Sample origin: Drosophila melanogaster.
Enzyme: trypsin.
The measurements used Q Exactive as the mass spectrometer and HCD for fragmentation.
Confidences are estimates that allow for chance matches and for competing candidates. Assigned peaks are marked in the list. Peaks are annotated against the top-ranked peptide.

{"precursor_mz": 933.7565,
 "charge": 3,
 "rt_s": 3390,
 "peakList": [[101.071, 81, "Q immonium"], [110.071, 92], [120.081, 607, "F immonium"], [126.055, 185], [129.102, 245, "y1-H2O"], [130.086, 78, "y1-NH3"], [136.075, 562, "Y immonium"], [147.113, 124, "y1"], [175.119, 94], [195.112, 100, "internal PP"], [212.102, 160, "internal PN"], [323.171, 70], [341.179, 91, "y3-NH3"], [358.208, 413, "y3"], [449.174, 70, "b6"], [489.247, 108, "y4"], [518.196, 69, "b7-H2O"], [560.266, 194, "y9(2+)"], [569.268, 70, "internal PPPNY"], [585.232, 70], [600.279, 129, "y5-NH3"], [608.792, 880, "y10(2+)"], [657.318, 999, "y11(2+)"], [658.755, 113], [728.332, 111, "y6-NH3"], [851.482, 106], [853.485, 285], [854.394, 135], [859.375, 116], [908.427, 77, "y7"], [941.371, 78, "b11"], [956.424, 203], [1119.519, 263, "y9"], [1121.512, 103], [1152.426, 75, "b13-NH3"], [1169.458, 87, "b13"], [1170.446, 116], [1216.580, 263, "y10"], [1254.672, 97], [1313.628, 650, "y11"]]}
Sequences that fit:
1) GGYGGGSGQGYNNFAVPPPNYQQMPNK	90%
Calculated mass: 2798.2507 Da | Precursor mass error: -1.1 ppm | Explained intensity: 79% | Backbone bonds with an ion: 10 of 26 | Measured neutral mass: 2798.248 Da